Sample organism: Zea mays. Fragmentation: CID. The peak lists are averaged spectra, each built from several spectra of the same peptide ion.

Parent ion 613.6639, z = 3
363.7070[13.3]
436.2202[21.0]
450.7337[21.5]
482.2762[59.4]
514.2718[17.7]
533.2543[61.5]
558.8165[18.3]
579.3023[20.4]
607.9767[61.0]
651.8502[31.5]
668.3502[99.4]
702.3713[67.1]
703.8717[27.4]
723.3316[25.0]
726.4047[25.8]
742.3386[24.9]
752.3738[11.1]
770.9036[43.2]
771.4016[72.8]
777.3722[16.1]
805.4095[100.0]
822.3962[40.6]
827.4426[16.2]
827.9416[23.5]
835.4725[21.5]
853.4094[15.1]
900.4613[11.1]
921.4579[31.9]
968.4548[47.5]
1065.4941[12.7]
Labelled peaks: {"y4": 482.28, "y5": 668.35, "y6": 805.41, "y9(2+)": 558.82, "y11(2+)": 651.85, "y12(2+)": 702.37, "y13(2+)": 770.90, "y13(3+)": 514.27, "y14(2+)": 827.44, "b4": 436.22, "b7": 723.33, "b8": 822.40, "b9": 921.46, "p-NH3(3+)": 607.98, "y13(2+) 13C": 771.40, "y14(2+) 13C": 827.94}
Peptide matches:
1. NALHTEGVVIHWHGIR, 99%
Theoretical neutral mass: 1837.9700 Da
Share of listed intensity explained: 69%
Bond coverage: 10 of 15
Order not fixed by the main ion series: N1-A2, E6-G7, H13-R16